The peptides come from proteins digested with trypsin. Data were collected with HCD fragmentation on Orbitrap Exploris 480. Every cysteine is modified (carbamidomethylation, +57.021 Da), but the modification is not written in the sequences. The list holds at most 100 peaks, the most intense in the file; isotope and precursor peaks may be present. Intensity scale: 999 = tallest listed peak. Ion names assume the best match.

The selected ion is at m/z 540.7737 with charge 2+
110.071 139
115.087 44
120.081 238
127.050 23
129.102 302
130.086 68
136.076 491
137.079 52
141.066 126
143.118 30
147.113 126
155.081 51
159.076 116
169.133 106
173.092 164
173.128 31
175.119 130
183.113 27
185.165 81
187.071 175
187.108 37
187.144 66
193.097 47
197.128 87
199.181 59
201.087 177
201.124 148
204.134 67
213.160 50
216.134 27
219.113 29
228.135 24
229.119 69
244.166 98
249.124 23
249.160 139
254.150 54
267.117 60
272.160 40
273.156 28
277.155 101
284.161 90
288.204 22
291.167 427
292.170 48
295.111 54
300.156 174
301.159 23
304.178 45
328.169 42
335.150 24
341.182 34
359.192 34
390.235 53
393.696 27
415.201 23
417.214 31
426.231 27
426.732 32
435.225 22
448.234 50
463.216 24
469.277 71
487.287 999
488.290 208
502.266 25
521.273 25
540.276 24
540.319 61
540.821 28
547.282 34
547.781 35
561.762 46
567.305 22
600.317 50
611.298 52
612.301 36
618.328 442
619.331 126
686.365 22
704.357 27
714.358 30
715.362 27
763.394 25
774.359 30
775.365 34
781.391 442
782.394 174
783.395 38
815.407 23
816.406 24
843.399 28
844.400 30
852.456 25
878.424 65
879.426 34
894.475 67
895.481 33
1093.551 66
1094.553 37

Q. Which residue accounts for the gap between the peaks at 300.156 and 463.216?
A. The two peaks differ by 163.060; this matches tyrosine (Y), residue mass 163.063.

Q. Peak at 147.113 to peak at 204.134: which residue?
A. Gap of 57.021 observed, consistent with residue mass 57.021 for glycine (G).

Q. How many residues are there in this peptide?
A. It contains 10 residues.

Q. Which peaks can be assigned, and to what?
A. 129.102 [y1-H2O]; 130.086 [y1-NH3]; 136.076 [imm(Y)]; 137.079 [imm(Y) isotope]; 147.113 [y1]; 159.076 [a2]; 169.133 [int(PV-CO)]; 187.071 [b2]; 187.108 [y2-NH3]; 197.128 [int(PV)]; 201.124 [int(DI-CO)]; 204.134 [y2]; 229.119 [int(DI)]; 249.160 [int(IY-CO)]; 267.117 [int(YM-CO)]; 272.160 [a3]; 273.156 [y3-H2O]; 277.155 [int(IY)]; 284.161 [int(PVS)]; 291.167 [y3]; 292.170 [y3 isotope]; 295.111 [int(YM)]; 300.156 [b3]; 301.159 [b3 isotope]; 328.169 [int(MPV)]; 341.182 [int(PVSG)]; 390.235 [y4]; 415.201 [int(MPVS)]; 435.225 [a4]; 463.216 [b4]; 469.277 [y5-H2O]; 487.287 [y5]; 488.290 [y5 isotope]; 600.317 [y6-H2O]; 618.328 [y6]; 619.331 [y6 isotope]; 781.391 [y7]; 782.394 [y7 isotope]; 783.395 [y7 2nd isotope]; 894.475 [y8]; 895.481 [y8 isotope]

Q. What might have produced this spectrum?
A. ADIYMPVSGK, probability 99%

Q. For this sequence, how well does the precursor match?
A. Calculation gives m/z 540.7733, hence an error of +0.7 ppm.